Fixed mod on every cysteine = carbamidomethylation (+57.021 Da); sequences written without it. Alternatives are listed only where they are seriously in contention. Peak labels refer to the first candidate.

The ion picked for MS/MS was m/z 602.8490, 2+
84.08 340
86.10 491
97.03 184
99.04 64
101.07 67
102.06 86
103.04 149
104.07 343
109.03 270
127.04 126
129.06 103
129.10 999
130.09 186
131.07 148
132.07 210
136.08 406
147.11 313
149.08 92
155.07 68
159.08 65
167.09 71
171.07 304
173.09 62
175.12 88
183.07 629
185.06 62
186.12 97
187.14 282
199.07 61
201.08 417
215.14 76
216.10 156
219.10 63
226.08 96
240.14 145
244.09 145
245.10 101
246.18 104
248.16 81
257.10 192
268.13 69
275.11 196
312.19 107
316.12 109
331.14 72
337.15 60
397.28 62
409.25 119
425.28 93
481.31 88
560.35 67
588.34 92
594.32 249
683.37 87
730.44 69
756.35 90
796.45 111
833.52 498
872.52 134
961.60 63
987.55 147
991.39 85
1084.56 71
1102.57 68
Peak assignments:
147.11	y1 +K
246.18	y2 +V
409.25	y3 +Y
833.52	y7
961.60	y8 +K
481.31	y8(2+)
244.09	b2 +NE
683.37	b6
796.45	b7 +I
129.10	y1-H2O
130.09	y1-NH3
226.08	b2-H2O
216.10	a2
312.19	int PTI
425.28	int PTII
588.34	int PTIIY
84.08	Imm-K-NH3
86.10	Imm-L/I
102.06	Imm-E
136.08	Imm-Y
Potential peptides:
- NEKPTIIYVK: 99%
Formula: C56H93N13O16; Share of listed intensity explained: 43%; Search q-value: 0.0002

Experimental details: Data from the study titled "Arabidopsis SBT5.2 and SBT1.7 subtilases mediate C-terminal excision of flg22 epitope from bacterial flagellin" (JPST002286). The study sought Arabidopsis apoplastic proteases that cleave bacterial flagellin at the C-terminus of the flg22 epitope. Proteins secreted into submerged culture medium were separated by native two-dimensional electrophoresis, active gel pieces were found with a fluorescence-quenching substrate and identified by in-gel digestion proteomics. Flagellin digests made with medium from wild-type and subtilase mutant plants were compared, and the leaf apoplast proteome was compared with the submerged culture medium proteome. Proteins were subjected to digestion with trypsin. Acquisition details: instrument Q Exactive, fragmentation HCD.